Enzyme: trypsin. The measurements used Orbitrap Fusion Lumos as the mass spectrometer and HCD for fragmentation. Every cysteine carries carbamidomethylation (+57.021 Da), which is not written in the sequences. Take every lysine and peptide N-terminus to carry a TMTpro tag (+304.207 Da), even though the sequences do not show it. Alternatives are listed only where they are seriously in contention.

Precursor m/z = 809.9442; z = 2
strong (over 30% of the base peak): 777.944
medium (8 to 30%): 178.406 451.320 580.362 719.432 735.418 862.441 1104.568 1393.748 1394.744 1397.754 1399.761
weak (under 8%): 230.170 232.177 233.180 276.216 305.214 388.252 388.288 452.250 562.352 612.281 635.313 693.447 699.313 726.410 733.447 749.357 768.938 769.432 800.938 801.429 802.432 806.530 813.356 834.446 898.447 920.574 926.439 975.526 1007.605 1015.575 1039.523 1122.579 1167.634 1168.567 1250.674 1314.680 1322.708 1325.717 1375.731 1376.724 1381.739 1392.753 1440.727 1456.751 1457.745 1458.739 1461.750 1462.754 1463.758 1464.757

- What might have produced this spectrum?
  M[Oxidation]CSNLLEK (very high)

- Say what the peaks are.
  cleaved tag = 305.214, y(1) = 451.320, b(1) = 452.250, y(2)-H2O = 562.352, y(2) = 580.362, b(2) = 612.281, b(3)-CH4SO = 635.313, y(3) = 693.447, b(3) = 699.313, b(4)-CH4SO = 749.357, p-CH4SO^2 = 777.944, p-H2O^2 = 800.938, p-NH3^2 = 801.429, y(4) = 806.530, b(4) = 813.356, b(5)-CH4SO = 862.441, a(5) = 898.447, y(5) = 920.574, b(5) = 926.439, b(6)-CH4SO = 975.526, y(6) = 1007.605, b(6) = 1039.523, b(7)-CH4SO = 1104.568, y(7) = 1167.634, b(7) = 1168.567

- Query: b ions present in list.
  b1, b2, b3, b4, b5, b6 and b7.

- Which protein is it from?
  Mediator of RNA polymerase II transcription subunit 8 (MED8, Q96G25), residues 146 to 153.